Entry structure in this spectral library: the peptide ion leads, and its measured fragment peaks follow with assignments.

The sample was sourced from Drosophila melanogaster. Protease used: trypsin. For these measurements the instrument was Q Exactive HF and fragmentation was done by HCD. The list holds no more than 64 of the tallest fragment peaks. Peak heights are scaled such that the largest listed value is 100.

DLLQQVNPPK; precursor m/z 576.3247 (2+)
* Peak: 84.045 / 3.0 Q-NH3 immonium
* Peak: 84.082 / 5.7 K-NH3 immonium
* Peak: 86.097 / 59.6 L/I immonium
* Peak: 100.189 / 2.5
* Peak: 101.072 / 3.1 Q immonium
* Peak: 110.071 / 2.6
* Peak: 119.657 / 3.1
* Peak: 120.081 / 3.1
* Peak: 126.152 / 4.2
* Peak: 126.213 / 4.6
* Peak: 129.102 / 5.5 y1-H2O
* Peak: 130.086 / 4.7 y1-NH3
* Peak: 131.118 / 4.1
* Peak: 136.076 / 3.3
* Peak: 147.113 / 7.4 y1
* Peak: 183.113 / 3.6
* Peak: 199.107 / 4.7
* Peak: 201.124 / 83.3 a2
* Peak: 219.917 / 17.0
* Peak: 219.944 / 35.9
* Peak: 229.118 / 63.0 b2
* Peak: 240.096 / 3.9
* Peak: 242.150 / 15.3 internal-LQ
* Peak: 244.165 / 16.5 y2
* Peak: 249.159 / 13.2
* Peak: 257.123 / 4.3 internal-QQ
* Peak: 273.951 / 3.0
* Peak: 300.117 / 13.1
* Peak: 337.884 / 3.3
* Peak: 341.218 / 100.0 y3
* Peak: 342.216 / 6.2
* Peak: 370.210 / 3.1 internal-LQQ
* Peak: 396.723 / 12.2
* Peak: 405.726 / 3.3 y7++
* Peak: 429.423 / 6.3
* Peak: 429.486 / 5.1
* Peak: 438.240 / 10.1
* Peak: 452.221 / 3.1
* Peak: 455.261 / 18.9 y4
* Peak: 470.253 / 3.3
* Peak: 479.965 / 3.7
* Peak: 554.330 / 7.0 y5
* Peak: 660.796 / 3.6
* Peak: 665.362 / 14.8 y6-NH3
* Peak: 682.387 / 26.0 y6
* Peak: 792.439 / 3.7
* Peak: 793.272 / 3.3
* Peak: 793.421 / 20.0 b7-H2O
* Peak: 810.446 / 27.3 y7
* Peak: 923.526 / 13.5 y8
* Peak: 924.496 / 4.7
Conf.: 99%

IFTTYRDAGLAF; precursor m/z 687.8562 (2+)
* Peak: 110.072 / 3.4
* Peak: 120.081 / 100.0 F immonium
* Peak: 129.103 / 17.2
* Peak: 130.087 / 3.1
* Peak: 136.076 / 7.2 Y immonium
* Peak: 147.114 / 3.0
* Peak: 166.087 / 77.2 y1
* Peak: 175.120 / 8.4
* Peak: 185.129 / 3.4 internal-LA
* Peak: 185.165 / 12.2
* Peak: 201.124 / 3.3
* Peak: 203.121 / 12.1
* Peak: 213.161 / 10.1
* Peak: 215.139 / 3.3
* Peak: 218.768 / 37.9
* Peak: 233.165 / 58.3 a2
* Peak: 237.124 / 30.8 y2
* Peak: 243.134 / 7.6
* Peak: 249.124 / 3.4 internal-FT
* Peak: 261.159 / 26.6 b2
* Peak: 301.116 / 3.3
* Peak: 330.131 / 12.6
* Peak: 362.205 / 3.9 b3
* Peak: 504.254 / 6.9 b9-H2O++
* Peak: 546.796 / 3.0
* Peak: 547.300 / 3.7
* Peak: 614.401 / 8.7
* Peak: 692.342 / 8.2
* Peak: 727.484 / 7.9
* Peak: 747.372 / 3.2
* Peak: 749.398 / 8.0 y7
* Peak: 765.354 / 3.6
* Peak: 807.368 / 7.6
* Peak: 811.507 / 11.2
* Peak: 850.437 / 3.4
* Peak: 861.425 / 12.1
* Peak: 862.445 / 2.9
* Peak: 878.443 / 10.1
* Peak: 897.448 / 10.4 b7
* Peak: 912.451 / 16.6 y8
* Peak: 920.449 / 8.0
* Peak: 921.467 / 8.0
* Peak: 932.467 / 9.8
* Peak: 940.484 / 4.1 a8
* Peak: 949.485 / 13.7
* Peak: 968.491 / 3.1 b8
* Peak: 997.505 / 3.8 a9
* Peak: 1007.494 / 7.0 b9-H2O
* Peak: 1013.503 / 17.0 y9
* Peak: 1025.507 / 47.0 b9
* Peak: 1027.553 / 3.4
* Peak: 1049.498 / 7.8
* Peak: 1078.541 / 6.6
* Peak: 1096.552 / 13.4 y10-H2O
* Peak: 1110.600 / 36.4 a10
* Peak: 1111.587 / 17.2
* Peak: 1114.556 / 61.3 y10
* Peak: 1138.593 / 32.3 b10
* Peak: 1142.610 / 6.6
* Peak: 1143.633 / 6.9
* Peak: 1162.574 / 8.8
* Peak: 1181.627 / 12.2 a11
* Peak: 1209.625 / 15.0 b11
* Peak: 1261.610 / 12.2 y11
Conf.: 99%

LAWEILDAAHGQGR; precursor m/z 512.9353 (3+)
* Peak: 110.072 / 15.4 H immonium
* Peak: 120.081 / 7.4
* Peak: 129.102 / 3.7
* Peak: 130.065 / 13.2
* Peak: 132.081 / 15.3
* Peak: 136.076 / 10.2
* Peak: 147.113 / 3.0
* Peak: 157.134 / 43.0 a2
* Peak: 159.092 / 100.0 W immonium
* Peak: 170.060 / 29.5
* Peak: 175.119 / 10.3 y1
* Peak: 185.128 / 17.7 b2
* Peak: 185.165 / 3.3
* Peak: 187.087 / 13.3
* Peak: 187.108 / 19.8
* Peak: 197.129 / 7.3
* Peak: 199.180 / 13.5
* Peak: 201.123 / 3.6 internal-LD-CO
* Peak: 215.139 / 26.0 internal-EI-CO
* Peak: 216.101 / 15.9
* Peak: 216.121 / 17.2
* Peak: 225.102 / 6.5
* Peak: 229.118 / 9.1 internal-LD
* Peak: 230.128 / 10.5 internal-AW-CO
* Peak: 233.165 / 7.2
* Peak: 243.134 / 11.1 internal-EI
* Peak: 244.155 / 13.8
* Peak: 258.124 / 20.7 internal-AW
* Peak: 261.159 / 8.8
* Peak: 271.108 / 6.5
* Peak: 277.643 / 20.4 y5++
* Peak: 288.134 / 10.2 internal-WE-CO
* Peak: 299.103 / 14.1
* Peak: 300.155 / 7.0 internal-LDA
* Peak: 313.161 / 6.8 y6++
* Peak: 316.128 / 42.3 internal-WE
* Peak: 334.209 / 3.4
* Peak: 348.680 / 20.7 y7++
* Peak: 360.197 / 3.2 y3
* Peak: 387.166 / 11.7 internal-AWE
* Peak: 406.194 / 19.0 y8++
* Peak: 417.220 / 50.0 y4
* Peak: 429.213 / 9.1 internal-WEI
* Peak: 445.888 / 5.9
* Peak: 453.730 / 3.0 y9-H2O++
* Peak: 462.736 / 40.6 y9++
* Peak: 500.244 / 5.6
* Peak: 519.278 / 23.2 y10++
* Peak: 554.280 / 44.3 y5
* Peak: 574.792 / 16.4 y11-H2O++
* Peak: 583.801 / 13.1 y11++
* Peak: 625.317 / 32.8 y6
* Peak: 667.413 / 8.7
* Peak: 668.322 / 8.5 y12-NH3++
* Peak: 676.834 / 3.2 y12++
* Peak: 696.354 / 48.9 y7
* Peak: 699.403 / 9.6
* Peak: 727.442 / 6.3
* Peak: 794.360 / 3.1 y8-NH3
* Peak: 809.437 / 7.7
* Peak: 811.382 / 61.3 y8
* Peak: 924.463 / 44.6 y9
* Peak: 1037.546 / 19.0 y10
* Peak: 1166.583 / 9.6 y11
Conf.: 99%

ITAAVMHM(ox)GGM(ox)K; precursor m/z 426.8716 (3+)
* Peak: 101.071 / 6.2
* Peak: 110.072 / 9.9 H immonium
* Peak: 115.086 / 7.8
* Peak: 125.107 / 5.4
* Peak: 126.213 / 6.2
* Peak: 126.293 / 6.3
* Peak: 126.306 / 6.6
* Peak: 126.316 / 5.5
* Peak: 129.102 / 28.8 y1-H2O
* Peak: 130.087 / 6.8 y1-NH3
* Peak: 142.123 / 32.7
* Peak: 143.082 / 7.5
* Peak: 143.118 / 10.1
* Peak: 145.097 / 41.3
* Peak: 147.112 / 9.5 y1
* Peak: 154.320 / 7.4
* Peak: 155.081 / 5.7
* Peak: 171.113 / 9.2
* Peak: 173.092 / 45.5
* Peak: 179.039 / 5.2
* Peak: 187.145 / 41.8 a2
* Peak: 197.128 / 14.0 b2-H2O
* Peak: 203.564 / 5.4
* Peak: 204.134 / 7.1
* Peak: 215.139 / 14.1 b2
* Peak: 219.707 / 100.0
* Peak: 242.150 / 12.4
* Peak: 244.129 / 47.4
* Peak: 269.107 / 6.9
* Peak: 273.963 / 7.4
* Peak: 314.648 / 7.8 y6-CH4SO++
* Peak: 343.197 / 6.1
* Peak: 346.646 / 10.4 y6++
* Peak: 374.191 / 6.1
* Peak: 380.163 / 7.6
* Peak: 406.284 / 5.9
* Peak: 408.190 / 6.2 y4
* Peak: 429.706 / 8.7
* Peak: 461.694 / 6.3 y8++
* Peak: 465.221 / 35.6
* Peak: 468.741 / 6.8
* Peak: 491.229 / 25.7 y5-CH4SO
* Peak: 500.742 / 12.6
* Peak: 519.271 / 6.3
* Peak: 533.245 / 7.4
* Peak: 564.288 / 7.7
* Peak: 628.286 / 25.5 y6-CH4SO
* Peak: 692.279 / 12.7 y6
* Peak: 695.331 / 21.8
* Peak: 759.328 / 40.6 y7-CH4SO
* Peak: 794.386 / 6.9
* Peak: 823.321 / 23.9 y7
* Peak: 858.390 / 9.9 y8-CH4SO
* Peak: 865.436 / 8.6
* Peak: 929.440 / 8.3
* Peak: 1073.109 / 6.6
Conf.: 99%